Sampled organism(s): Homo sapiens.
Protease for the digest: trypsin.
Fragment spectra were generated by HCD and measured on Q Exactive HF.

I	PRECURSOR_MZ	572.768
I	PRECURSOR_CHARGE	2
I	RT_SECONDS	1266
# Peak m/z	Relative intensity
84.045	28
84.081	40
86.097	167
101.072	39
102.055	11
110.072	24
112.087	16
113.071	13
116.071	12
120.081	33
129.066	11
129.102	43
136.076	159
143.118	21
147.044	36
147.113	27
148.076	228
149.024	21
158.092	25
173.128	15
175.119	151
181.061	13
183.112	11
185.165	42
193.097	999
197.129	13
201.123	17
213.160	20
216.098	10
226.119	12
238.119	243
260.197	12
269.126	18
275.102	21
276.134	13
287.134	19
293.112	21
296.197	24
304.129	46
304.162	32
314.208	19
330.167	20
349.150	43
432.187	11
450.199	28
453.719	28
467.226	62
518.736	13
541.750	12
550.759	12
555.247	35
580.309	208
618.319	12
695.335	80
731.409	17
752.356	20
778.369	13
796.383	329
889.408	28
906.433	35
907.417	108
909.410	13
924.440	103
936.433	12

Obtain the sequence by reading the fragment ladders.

For precursor m/z 572.768 and charge 2+: neutral mass 1143.521 Da.

Reading from the C-terminal end, the y series starts at water plus a proton (19.018):
y1 175.119: +156.101 = R
y2 304.162: +129.043 = E
y3 467.226: +163.064 = Y
y4 580.309: +113.083 = L/I
y5 695.335: +115.026 = D
y6 796.383: +101.048 = T
y7 924.440: +128.057 = Q
Last y -> MH+ (whole peptide): 220.09 = Y with the terminal +57.02

From a start of one proton (1.007), the b ions read from the N-terminal end:
b? 349.150: +348.143 = a gap, not read here
b? 450.199: +101.049 = T

(+57.02)-YQTDLYER matches; calculated mass 1143.520 Da. The mass differences alone cannot distinguish L from I.

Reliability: fairly confident, 85%
Annotation:
y(1)+	175.12
y(2)+	304.16
y(3)+	467.23
y(4)+	580.31
y(5)+	695.34
y(6)+	796.38
y(7)+	924.44
b(2)+	349.15
b(3)+	450.20
y(1)-NH3+	158.09
y(2)-NH3+	287.13
y(6)-H2O+	778.37
y(7)-H2O+	906.43
y(7)-NH3+	907.42
y(7)-H2O++	453.72
b(3)-H2O+	432.19
a(1)+	193.10
internal YE-H2O	275.10
internal YE	293.11
internal TDL	330.17
imm(E-H2O)	84.05
imm(L/I)	86.10
imm(Q)	101.07
imm(E)	102.06
imm(R-NH3)	112.09
imm(Y)	136.08